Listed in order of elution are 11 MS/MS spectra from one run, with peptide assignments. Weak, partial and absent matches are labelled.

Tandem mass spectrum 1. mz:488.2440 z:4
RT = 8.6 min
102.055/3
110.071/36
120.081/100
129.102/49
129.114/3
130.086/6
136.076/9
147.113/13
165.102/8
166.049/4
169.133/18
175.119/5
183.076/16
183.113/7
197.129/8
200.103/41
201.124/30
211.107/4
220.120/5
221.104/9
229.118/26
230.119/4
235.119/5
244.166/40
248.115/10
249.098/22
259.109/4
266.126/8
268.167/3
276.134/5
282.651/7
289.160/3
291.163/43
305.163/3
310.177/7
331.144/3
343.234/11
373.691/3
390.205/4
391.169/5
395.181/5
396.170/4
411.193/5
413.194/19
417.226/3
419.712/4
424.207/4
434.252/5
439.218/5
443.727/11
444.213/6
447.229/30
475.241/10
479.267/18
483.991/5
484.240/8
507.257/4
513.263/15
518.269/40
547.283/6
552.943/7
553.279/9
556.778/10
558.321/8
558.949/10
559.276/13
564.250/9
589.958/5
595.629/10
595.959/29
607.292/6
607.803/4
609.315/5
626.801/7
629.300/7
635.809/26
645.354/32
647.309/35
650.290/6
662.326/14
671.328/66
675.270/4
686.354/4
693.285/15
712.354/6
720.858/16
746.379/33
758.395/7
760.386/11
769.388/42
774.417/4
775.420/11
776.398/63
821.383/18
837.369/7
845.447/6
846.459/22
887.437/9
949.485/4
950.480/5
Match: FQHPVAGTYKKEC[Propionamide]NEK (85%); something else (15%)
Precursor mass error: +0.2 ppm
Source protein: GGGtGRT protein (Amuc_1903, B2UNK1)
Residues: 234-249
Neutral mass: 1948.947 Da
Residues the ladder does not order: F1-Q2
Labelled peaks: imm. E 102.06 | imm. H 110.07 | imm. F 120.08 | y1-H2O+ 129.10 | y1-NH3+ 130.09 | imm. Y 136.08 | y1+ 147.11 | b2-NH3+ 259.11 | int(PVA) 268.17 | b2+ 276.13 | b5++ 305.16 | y3+ 390.21 | b3-H2O+ 395.18 | b3-NH3+ 396.17 | y6++ 411.19 | b3+ 413.19 | b8++ 419.71 | y10+++ 424.21 | y7++ 475.24 | parent-NH3++++ 483.99 | parent-NH3++++ 13C 484.24 | y13+++ 513.26 | y8++ 556.78 | b14+++ 558.95 | y4+ 564.25 | y9++ 607.29 | b5+ 609.32 | y10-H2O++ 626.80 | y10++ 635.81 | y11-H2O++ 662.33 | y11++ 671.33 | y5-H2O+ 675.27 | y5+ 693.29 | y12-NH3++ 712.35 | y12++ 720.86 | y13-H2O++ 760.39 | y13++ 769.39 | y6+ 821.38 | y7+ 949.49

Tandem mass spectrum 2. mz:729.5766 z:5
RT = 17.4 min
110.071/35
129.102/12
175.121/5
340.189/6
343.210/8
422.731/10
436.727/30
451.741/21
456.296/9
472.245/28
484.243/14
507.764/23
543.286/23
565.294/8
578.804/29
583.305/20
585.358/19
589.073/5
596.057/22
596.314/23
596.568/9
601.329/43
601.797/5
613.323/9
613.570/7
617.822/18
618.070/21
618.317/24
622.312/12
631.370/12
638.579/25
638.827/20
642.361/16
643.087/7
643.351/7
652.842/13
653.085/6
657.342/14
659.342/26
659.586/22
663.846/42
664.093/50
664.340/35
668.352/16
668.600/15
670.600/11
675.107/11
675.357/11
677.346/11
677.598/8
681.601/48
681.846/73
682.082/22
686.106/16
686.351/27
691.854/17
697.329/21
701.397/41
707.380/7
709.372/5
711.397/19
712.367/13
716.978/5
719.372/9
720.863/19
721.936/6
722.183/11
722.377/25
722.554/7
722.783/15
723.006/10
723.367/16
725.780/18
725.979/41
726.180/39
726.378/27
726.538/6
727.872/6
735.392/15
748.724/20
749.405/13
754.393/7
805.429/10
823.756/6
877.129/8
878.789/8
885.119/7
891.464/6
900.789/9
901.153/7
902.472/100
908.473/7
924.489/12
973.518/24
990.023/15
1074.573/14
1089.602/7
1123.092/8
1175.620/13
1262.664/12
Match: HARQEIHAAAAPEPERTLPPAHSTTAPYGEIPAR isolated at M+1 (99%)
Source protein: DNA mismatch repair protein MutL (mutL, B2ULE2)
Residues: 329-362
Neutral mass: 3642.847 Da (M+1 peak)
Residues the ladder does not order: H1-E5, P12-E13, P14-L18, P19-A21, G29-E30, P32-A33
Labelled peaks: imm. H 110.07 | y1+ 175.12 | int(EIP) 340.19 | y3+ 343.21 | b7++ 436.73 | y8++ 451.74 | y4+ 456.30 | b8++ 472.25 | b9++ 507.76 | b10++ 543.29 | b11++ 578.80 | b12-H2O++ 618.32 | b5+ 622.31 | y6+ 642.36 | b13++ 691.85 | parent-H2O^5 725.78 | parent-NH3^5 725.98 | parent-NH3^5 13C 726.18 | parent-NH3^5 13C2 726.38 | b6+ 735.39 | b21+++ 748.72 | y21+++ 754.39 | y7+ 805.43 | y25+++ 877.13 | y26+++ 900.79 | y8+ 902.47 | y27+++ 924.49 | y9+ 973.52 | b18++ 990.02 | y10+ 1074.57 | y11+ 1175.62 | y12+ 1262.66

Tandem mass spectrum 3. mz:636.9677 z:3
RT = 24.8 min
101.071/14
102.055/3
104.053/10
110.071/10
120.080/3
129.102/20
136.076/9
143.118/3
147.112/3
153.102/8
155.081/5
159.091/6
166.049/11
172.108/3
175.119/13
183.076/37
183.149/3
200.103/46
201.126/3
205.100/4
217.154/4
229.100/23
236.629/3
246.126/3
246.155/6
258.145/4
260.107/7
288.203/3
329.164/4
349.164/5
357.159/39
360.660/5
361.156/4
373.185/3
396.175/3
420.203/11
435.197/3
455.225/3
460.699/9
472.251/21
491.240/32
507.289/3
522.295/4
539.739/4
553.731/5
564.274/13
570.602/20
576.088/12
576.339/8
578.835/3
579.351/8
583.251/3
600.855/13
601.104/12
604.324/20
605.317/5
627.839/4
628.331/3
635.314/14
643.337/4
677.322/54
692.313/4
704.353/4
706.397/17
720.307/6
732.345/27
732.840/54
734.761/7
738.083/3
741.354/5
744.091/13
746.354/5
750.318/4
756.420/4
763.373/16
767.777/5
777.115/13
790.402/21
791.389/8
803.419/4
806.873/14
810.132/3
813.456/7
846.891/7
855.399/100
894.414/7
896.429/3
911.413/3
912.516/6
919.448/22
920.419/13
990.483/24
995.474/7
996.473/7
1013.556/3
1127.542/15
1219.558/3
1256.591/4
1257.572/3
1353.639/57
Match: AQPMQPEHAEWLAAC[Propionamide]R (75%); something else (25%)
Neutral mass: 1907.881 Da
Labelled peaks: imm. Q 101.07 | imm. E 102.06 | imm. M 104.05 | imm. H 110.07 | imm. W 159.09 | a2+ 172.11 | y1+ 175.12 | b2-NH3+ 183.08 | b2+ 200.10 | int(PM) 229.10 | y4++ 246.13 | int(MQ) 260.11 | y2+ 349.16 | int(QPM) 357.16 | y3+ 420.20 | int(PEHA) 435.20 | y4+ 491.24 | y9++ 564.27 | y14+++ 570.60 | int(PMQPE) 583.25 | y5+ 604.32 | y11++ 677.32 | y12-H2O++ 732.35 | y12-NH3++ 732.84 | y12++ 741.35 | int(PEHAEW) 750.32 | y6+ 790.40 | y13++ 806.87 | y14-NH3++ 846.89 | y14++ 855.40 | y7+ 919.45 | y8+ 990.48 | y9+ 1127.54 | y10+ 1256.59 | y11+ 1353.64

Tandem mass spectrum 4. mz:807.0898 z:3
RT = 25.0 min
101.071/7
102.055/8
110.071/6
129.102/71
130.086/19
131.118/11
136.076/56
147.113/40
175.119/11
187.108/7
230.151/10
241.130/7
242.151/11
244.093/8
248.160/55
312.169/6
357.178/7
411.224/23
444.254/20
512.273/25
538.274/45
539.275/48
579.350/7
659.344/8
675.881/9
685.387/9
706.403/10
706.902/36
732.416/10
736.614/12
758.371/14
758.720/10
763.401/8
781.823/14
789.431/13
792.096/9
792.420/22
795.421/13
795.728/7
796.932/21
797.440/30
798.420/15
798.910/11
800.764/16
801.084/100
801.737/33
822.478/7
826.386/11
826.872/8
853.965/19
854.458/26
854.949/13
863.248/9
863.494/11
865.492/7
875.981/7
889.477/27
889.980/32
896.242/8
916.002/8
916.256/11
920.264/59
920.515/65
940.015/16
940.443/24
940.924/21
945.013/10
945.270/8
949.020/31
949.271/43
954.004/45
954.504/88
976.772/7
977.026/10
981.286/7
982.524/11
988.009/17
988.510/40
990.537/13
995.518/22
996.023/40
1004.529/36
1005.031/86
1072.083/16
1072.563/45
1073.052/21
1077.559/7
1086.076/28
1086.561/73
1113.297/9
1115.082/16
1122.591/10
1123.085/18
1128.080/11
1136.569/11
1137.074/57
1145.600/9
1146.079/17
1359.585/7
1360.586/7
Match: SVTRPPLSREQVLENAETYTK isolated at M+1 (60%); SVTRPPLSREQVLEN[Deamidated]AETYTK (20%); something else (20%)
Source protein: Tyrosine--tRNA ligase (Amuc_0140, B2ULU0)
Residues: 85-105
Neutral mass: 2418.248 Da (M+1 peak)
Labelled peaks under the best match: imm. Q 101.07 | imm. E 102.06 | y1-H2O+ 129.10 | y1-NH3+ 130.09 | imm. Y 136.08 | y1+ 147.11 | b2+ 187.11 | y2-H2O+ 230.15 | y2+ 248.16 | int(EQV) 357.18 | y3+ 411.22 | b4+ 444.25 | y4+ 512.27 | b12++ 675.88 | b13++ 732.42 | b14++ 796.93 | b14++ 13C 797.44 | parent-H2O+++ 800.76 | parent-NH3+++ 801.08 | y7+ 826.39 | b15++ 853.97 | b16++ 889.48 | b16++ 13C 889.98 | b17-H2O++ 945.01 | b17++ 954.00 | b17++ 13C 954.50 | y17++ 988.01 | y17++ 13C 988.51 | b18-H2O++ 995.52 | b18-NH3++ 996.02 | b18++ 1004.53 | b18++ 13C 1005.03 | b19-NH3++ 1077.56 | b19++ 1086.08 | b20-NH3++ 1128.08 | b20++ 1136.57 | b20++ 13C 1137.07

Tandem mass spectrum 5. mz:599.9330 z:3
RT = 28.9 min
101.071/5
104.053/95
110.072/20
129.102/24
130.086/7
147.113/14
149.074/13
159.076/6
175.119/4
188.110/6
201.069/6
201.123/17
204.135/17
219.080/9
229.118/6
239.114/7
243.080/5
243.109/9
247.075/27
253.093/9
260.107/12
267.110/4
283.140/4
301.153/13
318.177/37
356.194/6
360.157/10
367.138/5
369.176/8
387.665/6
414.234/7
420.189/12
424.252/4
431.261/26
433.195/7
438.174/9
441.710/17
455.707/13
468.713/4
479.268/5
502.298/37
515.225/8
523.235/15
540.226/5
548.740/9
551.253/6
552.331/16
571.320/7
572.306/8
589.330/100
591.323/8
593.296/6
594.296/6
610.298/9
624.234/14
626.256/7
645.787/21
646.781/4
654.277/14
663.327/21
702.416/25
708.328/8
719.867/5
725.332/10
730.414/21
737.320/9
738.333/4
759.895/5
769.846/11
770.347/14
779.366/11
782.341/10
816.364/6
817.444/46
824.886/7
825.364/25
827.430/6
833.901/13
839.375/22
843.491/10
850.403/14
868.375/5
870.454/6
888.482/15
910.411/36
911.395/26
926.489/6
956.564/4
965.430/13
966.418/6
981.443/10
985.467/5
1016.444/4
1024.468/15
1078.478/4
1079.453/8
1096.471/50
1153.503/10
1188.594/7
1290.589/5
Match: MQFTHEIEQMC[Propionamide]CVK (70%); something else (30%)
Neutral mass: 1796.777 Da
Labelled peaks: imm. Q 101.07 | imm. M 104.05 | imm. H 110.07 | y1-H2O+ 129.10 | y1-NH3+ 130.09 | y1+ 147.11 | b2-NH3+ 243.08 | b2+ 260.11 | b6++ 387.67 | int(FTHE) 515.23 | y4+ 523.24 | y10++ 645.79 | y5+ 654.28 | y12++ 769.85 | y12++ 13C 770.35 | y6+ 782.34 | y13-NH3++ 825.36 | y7+ 911.40 | b8+ 1016.44 | y8+ 1024.47 | y9+ 1153.50 | y10+ 1290.59

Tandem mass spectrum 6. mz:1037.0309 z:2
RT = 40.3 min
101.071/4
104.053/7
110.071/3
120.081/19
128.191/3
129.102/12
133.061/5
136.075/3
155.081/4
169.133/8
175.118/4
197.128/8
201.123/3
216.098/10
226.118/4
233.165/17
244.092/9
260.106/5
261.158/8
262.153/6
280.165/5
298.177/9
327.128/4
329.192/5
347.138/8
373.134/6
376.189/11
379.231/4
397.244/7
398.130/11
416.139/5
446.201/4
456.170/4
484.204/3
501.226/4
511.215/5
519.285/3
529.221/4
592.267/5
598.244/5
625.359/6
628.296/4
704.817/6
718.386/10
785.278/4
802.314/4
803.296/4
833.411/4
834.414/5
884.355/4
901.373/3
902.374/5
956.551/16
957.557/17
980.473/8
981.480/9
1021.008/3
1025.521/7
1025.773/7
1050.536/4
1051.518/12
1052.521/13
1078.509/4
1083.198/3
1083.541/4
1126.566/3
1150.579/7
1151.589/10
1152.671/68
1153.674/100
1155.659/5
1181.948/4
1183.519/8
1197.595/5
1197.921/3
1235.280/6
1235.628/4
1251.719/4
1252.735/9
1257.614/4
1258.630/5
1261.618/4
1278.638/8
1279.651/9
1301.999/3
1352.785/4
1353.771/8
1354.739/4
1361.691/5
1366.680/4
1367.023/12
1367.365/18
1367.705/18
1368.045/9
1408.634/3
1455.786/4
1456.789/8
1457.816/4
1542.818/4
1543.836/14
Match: EGNDLSCTVPVPLSLAVSGGR isolated at M+2 (90%)
Source protein: Chaperone protein DnaJ (dnaJ, B2UL09)
Residues: 273-293
Neutral mass: 2072.047 Da (M+2 peak)
Residues the ladder does not order: E1-D4, P10-V11, P12-V17, S18-G20
Labelled peaks: y1+ 175.12 | y4+ 376.19 | b4-H2O+ 398.13 | b4+ 416.14 | a5+ 501.23 | b5-H2O+ 511.22 | b5+ 529.22 | b6-H2O+ 598.24 | b8-NH3+ 803.30 | b9-H2O+ 901.37 | b9-H2O+ 13C 902.37 | y10+ 956.55 | y10+ 13C 957.56 | y12+ 1152.67 | y12+ 13C 1153.67 | y13+ 1251.72 | y14+ 1352.79 | y15+ 1455.79 | y15+ 13C 1456.79 | y16+ 1542.82

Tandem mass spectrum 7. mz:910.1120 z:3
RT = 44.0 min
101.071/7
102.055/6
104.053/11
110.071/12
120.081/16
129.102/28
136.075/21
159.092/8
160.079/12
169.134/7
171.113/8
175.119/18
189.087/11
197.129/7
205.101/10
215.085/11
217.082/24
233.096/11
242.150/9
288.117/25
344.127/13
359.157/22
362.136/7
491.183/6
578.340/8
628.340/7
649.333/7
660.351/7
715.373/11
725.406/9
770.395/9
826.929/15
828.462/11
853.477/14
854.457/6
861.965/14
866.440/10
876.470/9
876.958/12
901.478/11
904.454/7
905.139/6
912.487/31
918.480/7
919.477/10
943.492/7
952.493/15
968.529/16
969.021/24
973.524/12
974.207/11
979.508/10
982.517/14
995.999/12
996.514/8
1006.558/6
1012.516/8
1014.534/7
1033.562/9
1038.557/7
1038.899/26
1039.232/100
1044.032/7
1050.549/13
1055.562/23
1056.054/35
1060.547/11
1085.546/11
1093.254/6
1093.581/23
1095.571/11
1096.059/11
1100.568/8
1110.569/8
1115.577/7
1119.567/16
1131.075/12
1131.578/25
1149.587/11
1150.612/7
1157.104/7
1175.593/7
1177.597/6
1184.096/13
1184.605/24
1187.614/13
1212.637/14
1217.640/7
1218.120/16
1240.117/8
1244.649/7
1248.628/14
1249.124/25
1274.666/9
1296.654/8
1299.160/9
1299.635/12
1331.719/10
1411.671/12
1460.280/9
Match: MTEEQC[Propionamide]LAVLKDWQEQFFQKR (90%)
Precursor mass error: -0.3 ppm
Source protein: Enterotoxin (Amuc_0216, B2UMB0)
Residues: 441-461
Neutral mass: 2727.314 Da
Residues the ladder does not order: L7-A8, F18-K20
Labelled peaks: imm. Q 101.07 | imm. E 102.06 | imm. M 104.05 | imm. F 120.08 | imm. W 159.09 | y1+ 175.12 | a2+ 205.10 | b2-H2O+ 215.09 | b2+ 233.10 | b3-H2O+ 344.13 | b3+ 362.14 | b4+ 491.18 | y4+ 578.34 | y5+ 725.41 | y11++ 770.40 | y12++ 826.93 | y6+ 853.48 | y13++ 876.47 | parent-NH3+++ 904.45 | y15++ 968.53 | y7+ 982.52 | y16++ 1055.56 | y16++ 13C 1056.05 | y8+ 1110.57 | y17++ 1119.57 | y18-NH3++ 1175.59 | y18++ 1184.10 | y18++ 13C 1184.61 | y19-NH3++ 1240.12 | y19++ 1248.63 | y19++ 13C 1249.12 | y9+ 1296.65 | y20++ 1299.16 | b11-H2O+ 1299.64 | y10+ 1411.67

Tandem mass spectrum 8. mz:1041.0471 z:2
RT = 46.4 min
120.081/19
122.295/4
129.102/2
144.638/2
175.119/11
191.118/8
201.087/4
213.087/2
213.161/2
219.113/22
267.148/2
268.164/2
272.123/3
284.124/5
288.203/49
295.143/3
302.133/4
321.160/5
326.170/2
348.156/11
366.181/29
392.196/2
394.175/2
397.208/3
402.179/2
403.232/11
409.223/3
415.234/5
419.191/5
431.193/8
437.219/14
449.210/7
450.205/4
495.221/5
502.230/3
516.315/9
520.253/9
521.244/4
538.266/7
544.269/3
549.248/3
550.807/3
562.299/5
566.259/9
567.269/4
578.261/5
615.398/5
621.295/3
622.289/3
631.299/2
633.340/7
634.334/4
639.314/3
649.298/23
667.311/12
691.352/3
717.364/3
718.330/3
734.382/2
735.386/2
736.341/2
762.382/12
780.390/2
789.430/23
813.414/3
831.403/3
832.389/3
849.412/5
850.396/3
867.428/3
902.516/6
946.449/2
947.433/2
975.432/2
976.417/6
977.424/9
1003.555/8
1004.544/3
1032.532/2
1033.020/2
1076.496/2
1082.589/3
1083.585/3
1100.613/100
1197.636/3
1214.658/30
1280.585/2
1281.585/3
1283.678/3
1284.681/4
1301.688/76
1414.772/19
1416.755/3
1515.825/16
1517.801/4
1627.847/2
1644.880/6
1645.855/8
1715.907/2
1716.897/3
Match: AFFAETISNPTLC[Propionamide]VLDIR (75%); something else (25%)
Neutral mass: 2080.080 Da
Labelled peaks: imm. F 120.08 | y1+ 175.12 | a2+ 191.12 | int(AE) 201.09 | int(VL) 213.16 | b2+ 219.11 | int(FF-CO) 267.15 | int(AET-H2O) 284.12 | y2+ 288.20 | int(FF) 295.14 | int(AET) 302.13 | int(FAE) 348.16 | b3+ 366.18 | y3+ 403.23 | a4+ 409.22 | b4+ 437.22 | int(FFAE) 495.22 | int(C[Propionamide]VLD) 502.23 | y4+ 516.32 | a5+ 538.27 | y9++ 550.81 | b5+ 566.26 | a6+ 639.31 | b6-H2O+ 649.30 | b6+ 667.31 | b7-H2O+ 762.38 | b7+ 780.39 | y6+ 789.43 | b8-H2O+ 849.41 | b8+ 867.43 | y7+ 902.52 | y8+ 1003.56 | parent-NH3++ 1032.53 | y9-H2O+ 1082.59 | y9-NH3+ 1083.59 | y9+ 1100.61 | y10-NH3+ 1197.64 | y10+ 1214.66 | y11-H2O+ 1283.68 | y11-NH3+ 1284.68 | y11+ 1301.69 | y12+ 1414.77 | y13+ 1515.83 | y14-NH3+ 1627.85 | y14+ 1644.88 | y15+ 1715.91 | y15+ 13C 1716.90

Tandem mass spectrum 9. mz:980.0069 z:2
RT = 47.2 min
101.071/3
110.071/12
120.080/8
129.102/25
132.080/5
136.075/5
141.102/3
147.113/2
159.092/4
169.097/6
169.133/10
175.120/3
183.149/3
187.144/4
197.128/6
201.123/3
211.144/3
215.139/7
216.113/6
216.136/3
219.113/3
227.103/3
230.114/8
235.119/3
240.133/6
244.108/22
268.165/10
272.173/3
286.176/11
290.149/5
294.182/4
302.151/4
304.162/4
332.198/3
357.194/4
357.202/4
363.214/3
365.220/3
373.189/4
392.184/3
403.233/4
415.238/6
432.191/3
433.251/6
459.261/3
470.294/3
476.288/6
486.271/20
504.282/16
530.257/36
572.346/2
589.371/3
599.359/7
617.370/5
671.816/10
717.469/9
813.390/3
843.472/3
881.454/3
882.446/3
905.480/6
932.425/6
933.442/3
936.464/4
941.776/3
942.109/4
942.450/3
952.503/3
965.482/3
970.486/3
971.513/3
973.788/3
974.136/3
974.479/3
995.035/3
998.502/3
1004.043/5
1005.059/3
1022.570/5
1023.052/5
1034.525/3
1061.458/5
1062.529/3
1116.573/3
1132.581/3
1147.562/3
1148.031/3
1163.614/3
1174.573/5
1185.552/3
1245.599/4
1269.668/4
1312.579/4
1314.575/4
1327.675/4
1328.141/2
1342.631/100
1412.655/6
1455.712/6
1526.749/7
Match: TLAFAIPALEC[Propionamide]IDPEER (40%); something else (60%)
Neutral mass: 1957.999 Da
Labelled peaks: imm. F 120.08 | int(PA-CO) 141.10 | int(PA) 169.10 | y1+ 175.12 | int(IP-CO) 183.15 | a2+ 187.14 | b2-H2O+ 197.13 | int(IP) 211.14 | b2+ 215.14 | int(AF) 219.11 | int(PE) 227.10 | b3-H2O+ 268.17 | b3+ 286.18 | int(AFA) 290.15 | y2+ 304.16 | int(LAF) 332.20 | int(LAFA) 403.23 | b4-H2O+ 415.24 | a5+ 476.29 | b5-H2O+ 486.27 | b5+ 504.28 | y4+ 530.26 | a6+ 589.37 | b6-H2O+ 599.36 | b6+ 617.37 | y11++ 671.82 | y7+ 932.43 | y8+ 1061.46 | y11+ 1342.63 | y12+ 1455.71 | y13+ 1526.75

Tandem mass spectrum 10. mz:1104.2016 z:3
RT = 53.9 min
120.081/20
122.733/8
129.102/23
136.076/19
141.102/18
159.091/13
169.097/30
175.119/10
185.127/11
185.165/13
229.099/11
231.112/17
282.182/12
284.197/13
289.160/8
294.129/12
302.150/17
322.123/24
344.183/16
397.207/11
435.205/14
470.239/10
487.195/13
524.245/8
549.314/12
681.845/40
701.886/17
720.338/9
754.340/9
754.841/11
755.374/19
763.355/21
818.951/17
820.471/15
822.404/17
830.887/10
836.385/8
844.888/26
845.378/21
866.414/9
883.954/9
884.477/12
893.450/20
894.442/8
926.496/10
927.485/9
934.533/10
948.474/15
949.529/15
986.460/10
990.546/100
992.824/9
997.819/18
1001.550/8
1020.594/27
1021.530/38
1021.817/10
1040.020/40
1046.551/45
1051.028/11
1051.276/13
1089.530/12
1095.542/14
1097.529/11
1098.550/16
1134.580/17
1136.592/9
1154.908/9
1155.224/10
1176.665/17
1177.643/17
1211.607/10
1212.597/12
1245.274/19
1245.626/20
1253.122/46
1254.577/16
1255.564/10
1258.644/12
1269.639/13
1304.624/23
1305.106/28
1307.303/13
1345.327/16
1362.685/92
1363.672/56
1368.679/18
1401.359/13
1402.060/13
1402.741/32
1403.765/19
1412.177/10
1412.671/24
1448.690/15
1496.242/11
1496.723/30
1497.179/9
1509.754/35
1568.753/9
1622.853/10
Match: FTAPASQCPTIDPEWQNPEGVSLSAILFGGR plus a sodium ion in place of a proton (+21.982 Da), site not determined (40%); something else (60%)
Neutral mass: 3309.583 Da
Labelled peaks: imm. F 120.08 | imm. W 159.09 | y1+ 175.12 | b2-H2O+ 231.11 | y3+ 289.16 | b3-H2O+ 302.15 | b5-H2O+ 470.24 | int(PASQC) 487.20 | y5+ 549.31 | y14++ 701.89 | y8+ 820.47 | b10-H2O+ 986.46 | y28+++ 997.82 | y10+ 1020.59 | y19++ 1040.02 | y20++ 1097.53 | y12+ 1176.67 | y23++ 1253.12 | y24++ 1304.62 | y25++ 1368.68 | y14+ 1402.74 | y26++ 1412.18 | y26++ 13C 1412.67 | y28++ 1496.24

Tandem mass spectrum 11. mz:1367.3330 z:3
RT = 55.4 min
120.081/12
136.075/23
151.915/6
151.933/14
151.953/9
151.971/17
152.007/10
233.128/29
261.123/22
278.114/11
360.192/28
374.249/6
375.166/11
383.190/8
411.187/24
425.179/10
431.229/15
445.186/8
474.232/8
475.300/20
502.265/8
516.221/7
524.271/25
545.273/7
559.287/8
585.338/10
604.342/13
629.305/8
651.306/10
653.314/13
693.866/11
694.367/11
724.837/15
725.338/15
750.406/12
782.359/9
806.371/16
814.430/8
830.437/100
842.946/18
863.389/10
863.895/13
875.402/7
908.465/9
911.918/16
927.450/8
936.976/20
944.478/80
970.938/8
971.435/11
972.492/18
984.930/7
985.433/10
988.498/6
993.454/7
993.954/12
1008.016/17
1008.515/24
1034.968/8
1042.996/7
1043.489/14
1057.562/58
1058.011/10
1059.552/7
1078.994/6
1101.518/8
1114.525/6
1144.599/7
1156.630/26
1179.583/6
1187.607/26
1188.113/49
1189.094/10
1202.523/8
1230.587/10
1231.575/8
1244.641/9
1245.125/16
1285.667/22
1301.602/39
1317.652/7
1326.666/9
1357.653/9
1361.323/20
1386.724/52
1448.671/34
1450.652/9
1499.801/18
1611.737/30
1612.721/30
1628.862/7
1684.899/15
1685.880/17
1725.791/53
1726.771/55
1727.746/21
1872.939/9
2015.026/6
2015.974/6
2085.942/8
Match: QGE[Dehydrated]LLEEYRDAFYNP[Oxidation]YVAAGMGQITEVINPEETRAK (25%); QGELLEEYRD[Dehydrated]AFYNPYVAAGM[Oxidation]GQITEVINPEETRAK (10%); something else (65%)
Neutral mass: 4098.977 Da
Labelled peaks under the best match: imm. F 120.08 | imm. Y 136.08 | int(YN) 278.11 | y3+ 374.25 | int(FYN) 425.18 | y4+ 475.30 | y5+ 604.34 | y12++ 693.87 | y12++ 13C 694.37 | y13++ 750.41 | y14++ 814.43 | y7+ 830.44 | y15++ 842.95 | y16++ 908.47 | y8-NH3+ 927.45 | y17++ 936.98 | y8+ 944.48 | y18++ 972.49 | b16-H2O++ 984.93 | b16-NH3++ 985.43 | b16++ 993.95 | y19++ 1008.02 | y19++ 13C 1008.52 | b17-NH3++ 1034.97 | b17++ 1043.49 | y9+ 1057.56 | b18++ 1078.99 | b19++ 1114.53 | y10+ 1156.63 | y11+ 1285.67 | b24++ 1357.65 | parent-H2O+++ 1361.32 | y12+ 1386.72 | y13+ 1499.80 | y15+ 1684.90 | y17+ 1872.94 | y19+ 2015.03 | b17+ 2085.94

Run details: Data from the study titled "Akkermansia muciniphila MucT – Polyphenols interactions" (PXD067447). The sample originates from Akkermansia muciniphila ATCC BAA-835. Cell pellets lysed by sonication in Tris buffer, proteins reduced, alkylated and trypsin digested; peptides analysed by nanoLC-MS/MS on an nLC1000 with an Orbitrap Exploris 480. Experimental condition: strain: MucT (ATCC BAA-835); material: cells; medium: basal medium; treatment: vehicle control; time: 12 h. Proteins were digested with trypsin. Recorded with HCD fragmentation (instrument: Orbitrap Exploris 480).